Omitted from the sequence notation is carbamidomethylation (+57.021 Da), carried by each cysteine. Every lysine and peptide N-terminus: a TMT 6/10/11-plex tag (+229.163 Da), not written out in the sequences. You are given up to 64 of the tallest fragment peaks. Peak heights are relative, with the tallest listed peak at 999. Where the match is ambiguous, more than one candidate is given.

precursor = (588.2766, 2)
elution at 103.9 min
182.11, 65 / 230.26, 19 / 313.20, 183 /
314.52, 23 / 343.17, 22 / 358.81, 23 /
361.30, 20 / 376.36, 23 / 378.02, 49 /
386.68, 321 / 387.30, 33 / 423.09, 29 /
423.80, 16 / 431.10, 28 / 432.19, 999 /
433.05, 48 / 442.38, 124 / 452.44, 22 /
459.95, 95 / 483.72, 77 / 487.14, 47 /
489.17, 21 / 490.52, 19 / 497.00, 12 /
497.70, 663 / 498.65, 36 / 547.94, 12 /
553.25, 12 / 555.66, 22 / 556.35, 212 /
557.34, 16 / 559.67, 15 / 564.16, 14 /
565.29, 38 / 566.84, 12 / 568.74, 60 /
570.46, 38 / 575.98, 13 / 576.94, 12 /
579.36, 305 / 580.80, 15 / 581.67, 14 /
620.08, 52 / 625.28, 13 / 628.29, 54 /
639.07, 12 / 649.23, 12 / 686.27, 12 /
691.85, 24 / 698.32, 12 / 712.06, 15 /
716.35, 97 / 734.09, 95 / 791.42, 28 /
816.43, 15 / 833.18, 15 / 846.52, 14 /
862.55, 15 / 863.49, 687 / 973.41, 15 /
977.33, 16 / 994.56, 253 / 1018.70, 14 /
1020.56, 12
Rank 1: LVNCM[Oxidation]MY (confidence 0.99)
PTMs: oxidation on M5
Molecular formula: C47[13C]4H83N10[15N]O14S3
Share of listed intensity explained: 42%
Cleavages seen: 6 of 6
Protein's organism: Paratrimastix pyriformis
Observed mass: 1174.539 Da
Residues whose order the peaks leave open: none
Peak labels: 182.11 -> y1 +Y, 313.20 -> y2 +M, 459.95 -> y3 +M[Oxidation], 620.08 -> y4 +C, 734.09 -> y5 +N, 343.17 -> b1 +L, 442.38 -> b2 +V, 556.35 -> b3 +N, 716.35 -> b4 +C, 863.49 -> b5 +M[Oxidation], 994.56 -> b6 +M, 579.36 -> parent-18(2+), 557.34 -> b3+i

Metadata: Organism: Paratrimastix pyriformis. Recorded for this sample: material: cells; tmt channels: differential centrifugation subcellular fractions (LOPIT). The protease here was trypsin. The mass spectrometer used was Orbitrap Fusion, with CID as the fragmentation method. Fragment masses are of low resolution, good to about 0.5 m/z.